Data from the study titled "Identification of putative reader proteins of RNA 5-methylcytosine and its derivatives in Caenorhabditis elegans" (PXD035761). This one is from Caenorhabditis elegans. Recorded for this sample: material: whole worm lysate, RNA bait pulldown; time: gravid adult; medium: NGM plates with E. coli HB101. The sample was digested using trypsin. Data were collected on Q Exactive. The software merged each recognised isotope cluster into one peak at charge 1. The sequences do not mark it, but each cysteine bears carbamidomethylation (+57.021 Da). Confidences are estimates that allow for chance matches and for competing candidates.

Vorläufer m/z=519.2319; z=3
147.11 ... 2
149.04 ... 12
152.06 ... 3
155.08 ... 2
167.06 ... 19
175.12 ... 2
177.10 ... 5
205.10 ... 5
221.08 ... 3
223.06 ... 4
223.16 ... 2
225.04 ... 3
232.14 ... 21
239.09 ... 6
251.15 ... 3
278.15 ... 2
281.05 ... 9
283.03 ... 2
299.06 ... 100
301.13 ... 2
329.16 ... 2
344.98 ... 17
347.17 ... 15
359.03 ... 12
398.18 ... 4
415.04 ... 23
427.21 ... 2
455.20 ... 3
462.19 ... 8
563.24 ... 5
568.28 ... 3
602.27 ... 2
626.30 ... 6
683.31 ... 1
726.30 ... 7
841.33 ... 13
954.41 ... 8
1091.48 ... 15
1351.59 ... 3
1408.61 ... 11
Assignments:
y1	175.12
y2	232.14
y3	347.17
y4	462.19
y5	563.24
y6	726.30
y7	841.33
y8	954.41
y9	1091.48
y11	1351.59
y12	1408.61
b2	205.10
b5	602.27
y3-H2O	329.16
a2	177.10
int PYH	398.18
int GPYH	455.20
int PYHID	626.30
Sequence: FGPYHIDYTDN(+0.98)GR
Assignment confidence: 99%
Modifications: deamidation on N11; Molecular formula: C70H94N18O23; Calculated mass: 1554.6739 Da; Bonds covered: 11 of 12; Taxon: Caenorhabditis elegans; Neutral mass: 1554.674 Da; Order not fixed by the main ion series: P3-Y4